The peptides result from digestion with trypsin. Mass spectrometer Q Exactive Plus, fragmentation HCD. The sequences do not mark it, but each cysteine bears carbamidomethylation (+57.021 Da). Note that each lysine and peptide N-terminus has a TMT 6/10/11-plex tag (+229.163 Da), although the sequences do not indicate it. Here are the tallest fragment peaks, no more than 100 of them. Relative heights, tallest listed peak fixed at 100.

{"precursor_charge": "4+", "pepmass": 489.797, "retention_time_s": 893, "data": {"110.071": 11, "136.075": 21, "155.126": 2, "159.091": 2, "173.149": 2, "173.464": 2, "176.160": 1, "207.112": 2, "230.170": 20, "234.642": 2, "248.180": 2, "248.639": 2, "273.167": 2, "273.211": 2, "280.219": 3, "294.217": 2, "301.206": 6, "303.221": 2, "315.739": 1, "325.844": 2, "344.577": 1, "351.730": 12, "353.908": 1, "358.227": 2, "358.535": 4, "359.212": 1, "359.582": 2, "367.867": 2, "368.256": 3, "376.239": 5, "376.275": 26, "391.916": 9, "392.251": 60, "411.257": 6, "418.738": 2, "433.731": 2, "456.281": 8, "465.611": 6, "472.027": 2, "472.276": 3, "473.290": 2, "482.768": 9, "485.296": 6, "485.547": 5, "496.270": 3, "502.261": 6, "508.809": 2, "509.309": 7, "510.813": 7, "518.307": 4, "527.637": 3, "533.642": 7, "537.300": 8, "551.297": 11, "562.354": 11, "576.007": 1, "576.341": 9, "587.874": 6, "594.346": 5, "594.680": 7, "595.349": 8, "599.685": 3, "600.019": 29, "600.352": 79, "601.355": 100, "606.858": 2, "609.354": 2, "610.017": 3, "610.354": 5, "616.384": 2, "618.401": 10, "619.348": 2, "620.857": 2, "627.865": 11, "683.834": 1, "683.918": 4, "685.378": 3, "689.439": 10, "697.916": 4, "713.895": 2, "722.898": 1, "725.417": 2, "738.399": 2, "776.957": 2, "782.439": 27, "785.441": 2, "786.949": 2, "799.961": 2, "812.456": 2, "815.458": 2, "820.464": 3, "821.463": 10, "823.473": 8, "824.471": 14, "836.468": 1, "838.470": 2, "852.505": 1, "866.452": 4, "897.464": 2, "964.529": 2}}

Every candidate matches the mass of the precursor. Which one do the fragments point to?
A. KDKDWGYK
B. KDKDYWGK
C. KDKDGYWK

C, peptide KDKDGYWK. Count the b and y ions that match: 12 for A, 11 for B and 17 for C.

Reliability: 99%
Peak labels:
  376.28 y1
  562.35 y2
  725.42 y3
  782.44 y4
  897.46 y5
  627.87 y6++
  685.38 y7++
  294.22 b1++
  351.73 b2++
  353.91 b3+++
  587.87 b4++
  392.25 b4+++
  616.38 b5++
  411.26 b5+++
  697.92 b6++
  465.61 b6+++
  527.64 b7+++
  273.17 y2-NH3++
  619.35 y6-NH3++
  485.30 prec-H2O++++
  136.08 imm(Y)
  159.09 imm(W)
  230.17 tag ion
  485.55 prec-H2O++++ isotope